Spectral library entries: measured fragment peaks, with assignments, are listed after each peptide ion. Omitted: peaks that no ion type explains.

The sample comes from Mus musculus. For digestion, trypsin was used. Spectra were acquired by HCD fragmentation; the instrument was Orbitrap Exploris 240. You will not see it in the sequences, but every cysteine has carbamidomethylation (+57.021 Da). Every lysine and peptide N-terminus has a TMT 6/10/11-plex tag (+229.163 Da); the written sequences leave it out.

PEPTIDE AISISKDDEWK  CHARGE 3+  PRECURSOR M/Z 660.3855
[
#1 230.170|100 (cleaved tag)
#2 376.275|50 (y1+)
#3 644.878|43 (b8++)
#4 691.396|33 (y3+)
#5 301.207|32 (b1+)
#6 562.354|22 (y2+)
#7 414.291|22 (b2+)
#8 501.323|21 (b3+)
#9 783.431|20 (y9++)
#10 806.422|18 (y4+)
#11 709.399|16 (b9++)
#12 159.091|16 (imm(W))
#13 839.974|16 (y10++)
#14 587.365|15 (b7++)
#15 273.212|14 (a1+)
#16 921.452|11 (y5+)
#17 683.374|11 (y7++)
#18 614.407|9 (b4+)
#19 386.296|8 (a2+)
#20 654.380|7 (p-H2O+++)
#21 673.387|6 (y3-H2O+)
#22 701.436|5 (b5+)
]
Probability: 99%

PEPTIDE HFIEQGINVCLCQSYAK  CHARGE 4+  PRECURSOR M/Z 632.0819
[
#1 447.313|100 (y2+)
#2 376.275|98 (y1+)
#3 110.071|92 (imm(H))
#4 471.255|88 (b6++)
#5 136.076|62 (imm(Y))
#6 133.043|58 (imm(C(cam)))
#7 230.170|53 (cleaved tag)
#8 697.408|51 (y4+)
#9 584.819|50 (b8++)
#10 610.376|47 (y3+)
#11 514.298|38 (b2+)
#12 120.081|37 (imm(F))
#13 634.353|35 (b9++)
#14 941.504|34 (b6+)
#15 627.382|29 (b3+)
#16 756.425|29 (b4+)
#17 367.229|20 (b1+)
#18 1054.590|17 (b7+)
#19 884.483|17 (b5+)
#20 825.468|15 (y5+)
#21 527.798|15 (b7++)
#22 442.744|15 (b5++)
#23 808.441|15 (y5-NH3+)
#24 1168.634|14 (b8+)
#25 246.127|13 (int. CL-CO)
#26 274.122|11 (int. CL)
#27 289.096|11 (int. CQ)
#28 378.716|9 (b4++)
]
Probability: 99%